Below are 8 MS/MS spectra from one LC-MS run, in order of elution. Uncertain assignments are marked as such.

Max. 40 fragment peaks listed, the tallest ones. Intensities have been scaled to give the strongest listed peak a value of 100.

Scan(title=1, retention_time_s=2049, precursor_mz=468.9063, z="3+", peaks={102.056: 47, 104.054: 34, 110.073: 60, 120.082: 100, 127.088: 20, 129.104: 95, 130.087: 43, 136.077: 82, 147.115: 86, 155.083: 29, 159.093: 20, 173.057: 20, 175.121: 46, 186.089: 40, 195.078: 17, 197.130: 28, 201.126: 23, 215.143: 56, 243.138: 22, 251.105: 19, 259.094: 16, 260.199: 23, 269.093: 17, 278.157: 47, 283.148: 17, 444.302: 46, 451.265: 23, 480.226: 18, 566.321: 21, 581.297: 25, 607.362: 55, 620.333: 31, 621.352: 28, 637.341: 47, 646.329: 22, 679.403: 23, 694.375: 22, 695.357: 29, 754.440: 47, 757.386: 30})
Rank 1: IEEYLHLNDMK (very low)
Marked peaks: 102.056 is imm(E), 104.054 is imm(M), 110.073 is imm(H), 129.104 is y1-H2O+, 130.087 is y1-NH3+, 136.077 is imm(Y), 147.115 is y1+, 215.143 is a2+, 243.138 is b2+, 278.157 is y2+

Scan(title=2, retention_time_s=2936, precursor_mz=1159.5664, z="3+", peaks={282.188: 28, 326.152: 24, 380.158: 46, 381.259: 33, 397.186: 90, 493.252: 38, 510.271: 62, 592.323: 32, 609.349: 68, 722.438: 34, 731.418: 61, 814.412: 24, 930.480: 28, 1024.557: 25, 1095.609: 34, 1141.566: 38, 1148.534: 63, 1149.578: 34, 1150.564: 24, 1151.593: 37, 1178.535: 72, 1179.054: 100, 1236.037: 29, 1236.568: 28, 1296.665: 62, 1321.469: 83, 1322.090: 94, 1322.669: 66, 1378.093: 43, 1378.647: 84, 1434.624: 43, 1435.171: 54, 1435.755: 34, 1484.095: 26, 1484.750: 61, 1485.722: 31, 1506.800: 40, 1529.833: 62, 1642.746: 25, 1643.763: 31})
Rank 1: NNPAIVIIGNN[+0.9840]GQIHYDHQNDGASQALASC[+57.0215]QR (high)
Marked peaks: 326.152 is b3+, 380.158 is b4-NH3+, 397.186 is b4+, 493.252 is b5-NH3+, 510.271 is b5+, 592.323 is b6-NH3+, 609.349 is b6+, 722.438 is b7+, 1148.534 is y11+, 1178.535 is y21++, 1236.037 is y22++, 1378.093 is y25++, 1642.746 is y15+

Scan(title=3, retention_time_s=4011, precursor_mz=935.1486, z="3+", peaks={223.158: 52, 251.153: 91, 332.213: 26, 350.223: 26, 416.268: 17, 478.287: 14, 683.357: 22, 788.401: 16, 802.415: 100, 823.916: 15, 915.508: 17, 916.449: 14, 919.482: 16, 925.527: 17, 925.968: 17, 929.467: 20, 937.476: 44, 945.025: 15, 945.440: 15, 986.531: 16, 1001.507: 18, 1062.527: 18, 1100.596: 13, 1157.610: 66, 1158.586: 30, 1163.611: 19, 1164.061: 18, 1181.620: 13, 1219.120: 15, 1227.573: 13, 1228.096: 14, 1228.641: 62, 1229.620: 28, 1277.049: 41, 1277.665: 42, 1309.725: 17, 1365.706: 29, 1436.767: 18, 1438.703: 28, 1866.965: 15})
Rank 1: HLVQSDGTVPFWAHAGNAIPSSDQIR (high)
Marked peaks: 223.158 is a2+, 251.153 is b2+, 332.213 is b3-H2O+, 350.223 is b3+, 416.268 is y3+, 478.287 is b4+, 683.357 is y13++, 788.401 is b14++, 802.415 is y7+, 823.916 is b15++, 915.508 is y8+, 919.482 is b9-H2O+, 929.467 is prec-NH3+++, 937.476 is b9+, 986.531 is y9+, 1001.507 is b19++, 1062.527 is y20++, 1100.596 is y10+, 1157.610 is y11+, 1163.611 is b11-H2O+, 1181.620 is b11+, 1228.641 is y12+, 1365.706 is y13+, 1436.767 is y14+, 1438.703 is b13+, 1866.965 is y17+

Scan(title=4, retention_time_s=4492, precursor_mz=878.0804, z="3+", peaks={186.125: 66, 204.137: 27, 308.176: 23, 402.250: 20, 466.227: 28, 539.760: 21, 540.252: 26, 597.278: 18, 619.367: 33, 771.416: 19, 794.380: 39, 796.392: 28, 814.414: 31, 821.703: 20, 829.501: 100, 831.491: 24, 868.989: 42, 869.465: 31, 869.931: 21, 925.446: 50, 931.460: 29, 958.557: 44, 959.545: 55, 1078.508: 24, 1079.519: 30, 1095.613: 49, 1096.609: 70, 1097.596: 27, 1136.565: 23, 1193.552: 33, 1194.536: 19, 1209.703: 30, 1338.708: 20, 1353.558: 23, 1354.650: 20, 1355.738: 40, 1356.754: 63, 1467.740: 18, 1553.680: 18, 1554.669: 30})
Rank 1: GIHFC[+57.0215]HDLVSLC[+57.0215]N[+0.9840]FHNYDNLR (high)
Marked peaks: 308.176 is b3+, 402.250 is y3+, 466.227 is y7++, 539.760 is y8++, 540.252 is b9++, 597.278 is y9++, 794.380 is y6+, 931.460 is y7+, 1078.508 is y8+, 1079.519 is b9+, 1193.552 is y9+, 1353.558 is y10+, 1553.680 is y12+, 1554.669 is b13+

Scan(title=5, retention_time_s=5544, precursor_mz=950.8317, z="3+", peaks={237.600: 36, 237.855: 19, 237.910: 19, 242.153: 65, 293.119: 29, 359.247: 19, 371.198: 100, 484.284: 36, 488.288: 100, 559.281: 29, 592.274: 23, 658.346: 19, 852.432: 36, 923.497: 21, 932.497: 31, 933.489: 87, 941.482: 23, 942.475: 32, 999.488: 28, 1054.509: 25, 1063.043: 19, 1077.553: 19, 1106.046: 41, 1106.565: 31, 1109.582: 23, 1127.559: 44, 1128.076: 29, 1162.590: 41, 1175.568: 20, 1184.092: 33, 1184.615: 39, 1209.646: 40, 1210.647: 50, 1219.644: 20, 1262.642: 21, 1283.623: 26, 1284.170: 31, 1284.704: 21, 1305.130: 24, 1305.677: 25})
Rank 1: not identified

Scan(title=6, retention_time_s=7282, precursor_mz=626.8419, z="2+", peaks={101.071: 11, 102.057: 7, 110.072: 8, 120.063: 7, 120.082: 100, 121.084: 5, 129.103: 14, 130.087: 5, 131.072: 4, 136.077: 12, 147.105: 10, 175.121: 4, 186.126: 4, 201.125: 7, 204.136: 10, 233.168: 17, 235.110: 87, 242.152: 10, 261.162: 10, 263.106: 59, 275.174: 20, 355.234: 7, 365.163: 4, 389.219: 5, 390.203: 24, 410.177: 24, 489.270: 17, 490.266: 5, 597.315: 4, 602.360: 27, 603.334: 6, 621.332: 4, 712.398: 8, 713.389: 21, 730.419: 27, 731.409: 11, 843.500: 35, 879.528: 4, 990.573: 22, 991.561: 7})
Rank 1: DFFLQLVDAGK (very high)
Marked peaks: 101.071 is imm(Q), 120.082 is imm(F), 121.084 is imm(F) isotope, 129.103 is y1-H2O+, 130.087 is y1-NH3+, 186.126 is y2-H2O+, 204.136 is y2+, 233.168 is internal-FL-CO, 235.110 is a2+, 242.152 is internal-LQ, 261.162 is internal-FL, 263.106 is b2+, 275.174 is y3+, 390.203 is y4+, 410.177 is b3+, 489.270 is y5+, 602.360 is y6+, 712.398 is y7-H2O+, 713.389 is y7-NH3+, 730.419 is y7+, 843.500 is y8+, 990.573 is y9+

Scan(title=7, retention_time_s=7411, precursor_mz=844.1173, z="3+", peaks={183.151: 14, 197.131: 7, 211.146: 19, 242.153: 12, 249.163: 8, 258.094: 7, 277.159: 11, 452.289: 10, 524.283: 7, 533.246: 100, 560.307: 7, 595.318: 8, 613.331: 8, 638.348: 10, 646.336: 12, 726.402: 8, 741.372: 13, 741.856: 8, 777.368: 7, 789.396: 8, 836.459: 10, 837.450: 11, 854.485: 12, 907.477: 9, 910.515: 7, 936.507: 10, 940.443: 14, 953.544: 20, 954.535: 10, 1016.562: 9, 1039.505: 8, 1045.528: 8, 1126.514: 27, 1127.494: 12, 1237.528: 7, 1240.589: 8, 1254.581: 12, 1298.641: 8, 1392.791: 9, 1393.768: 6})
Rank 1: ELQK[+43.0058]AIGAVPLIQGEYMIPC[+57.0215]EK (very low); or [+43.0058]-ELQKAIGAVPLIQGEYMIPC[+57.0215]EK (very low)
The doubt is over which residue is modified.
Marked peaks (best match): 183.151 is internal-PL-CO, 197.131 is internal-VP, 211.146 is internal-PL, 242.153 is internal-LQ, 258.094 is internal-PC[+57.0215], 452.289 is internal-PLIQ, 524.283 is b4-H2O+, 533.246 is y4+, 595.318 is b5-H2O+, 613.331 is b5+, 646.336 is y5+, 726.402 is b6+, 777.368 is y6+, 789.396 is y13++, 836.459 is b8-H2O+, 837.450 is b8-NH3+, 854.485 is b8+, 936.507 is b9-NH3+, 940.443 is y7+, 953.544 is b9+, 1126.514 is y9+, 1237.528 is y10-NH3+, 1254.581 is y10+

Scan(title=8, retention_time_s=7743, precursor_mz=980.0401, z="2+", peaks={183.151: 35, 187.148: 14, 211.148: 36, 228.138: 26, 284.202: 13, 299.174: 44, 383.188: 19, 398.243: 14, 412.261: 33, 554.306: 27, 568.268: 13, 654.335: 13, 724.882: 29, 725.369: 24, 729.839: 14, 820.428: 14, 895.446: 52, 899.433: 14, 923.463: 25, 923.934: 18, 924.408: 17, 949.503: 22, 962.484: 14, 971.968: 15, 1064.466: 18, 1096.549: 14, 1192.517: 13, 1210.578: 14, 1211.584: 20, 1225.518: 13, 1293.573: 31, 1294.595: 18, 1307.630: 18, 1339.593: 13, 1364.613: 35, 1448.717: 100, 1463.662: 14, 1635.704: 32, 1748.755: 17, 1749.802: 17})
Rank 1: VQALVPPVVAC[+57.0215]VGDPFYK (moderate)
Marked peaks: 228.138 is b2+, 284.202 is internal-ALV, 299.174 is b3+, 412.261 is b4+, 554.306 is y4+, 724.882 is y13++

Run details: In terms of species, the sample is from Homo sapiens. The sample: strain: HK-2; material: cells. Peptides were generated by digestion with trypsin. Fragmentation by HCD; spectra measured on Q Exactive.